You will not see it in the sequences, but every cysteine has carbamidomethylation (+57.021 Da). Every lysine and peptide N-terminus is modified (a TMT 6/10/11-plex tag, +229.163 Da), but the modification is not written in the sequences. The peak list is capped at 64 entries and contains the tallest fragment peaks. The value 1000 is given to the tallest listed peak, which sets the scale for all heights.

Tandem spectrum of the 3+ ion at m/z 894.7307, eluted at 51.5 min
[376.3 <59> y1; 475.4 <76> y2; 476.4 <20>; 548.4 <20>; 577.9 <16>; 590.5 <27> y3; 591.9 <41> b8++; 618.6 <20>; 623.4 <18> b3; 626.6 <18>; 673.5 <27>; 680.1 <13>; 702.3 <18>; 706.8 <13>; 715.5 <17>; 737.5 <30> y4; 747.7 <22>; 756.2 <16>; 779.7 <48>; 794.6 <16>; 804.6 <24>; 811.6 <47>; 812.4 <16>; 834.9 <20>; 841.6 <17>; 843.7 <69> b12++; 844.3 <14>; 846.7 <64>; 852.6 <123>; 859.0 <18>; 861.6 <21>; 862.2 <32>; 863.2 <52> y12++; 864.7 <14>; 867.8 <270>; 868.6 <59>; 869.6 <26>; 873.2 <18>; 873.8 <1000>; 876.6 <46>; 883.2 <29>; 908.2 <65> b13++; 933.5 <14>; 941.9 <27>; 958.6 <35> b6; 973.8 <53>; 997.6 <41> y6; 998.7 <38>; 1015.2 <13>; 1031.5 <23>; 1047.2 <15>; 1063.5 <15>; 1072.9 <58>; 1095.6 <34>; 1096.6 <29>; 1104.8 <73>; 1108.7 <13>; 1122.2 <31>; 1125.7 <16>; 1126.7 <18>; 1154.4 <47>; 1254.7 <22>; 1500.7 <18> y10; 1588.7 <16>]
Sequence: TYEGMM[Oxidation]HSSCQQEMM[Oxidation]DVK (prob. 70%); or TYEGM[Oxidation]MHSSCQQEMM[Oxidation]DVK (prob. 25%)
The site of the modification is ambiguous.
From protein: Acyl-protein thioesterase 1 (LYPLA1, O75608)
Location: 202-219
Protein's organism: Homo sapiens

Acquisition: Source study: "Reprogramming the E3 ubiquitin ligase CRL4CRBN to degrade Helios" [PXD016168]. Taxon: Homo sapiens. Sample details: run type: fraction series; strain: Jurkat; material: cells; health: T-cell acute lymphoblastic leukemia cell line; time: 4 hours; tmt channels: vehicle (DMSO) x3, ALV1 1 µM, ALV2 1 µM; fraction: 19. Proteolytic enzyme: trypsin. Spectra were recorded on Orbitrap Fusion Lumos using CID fragmentation. Fragments were measured at unit resolution, so match them within 0.5 m/z.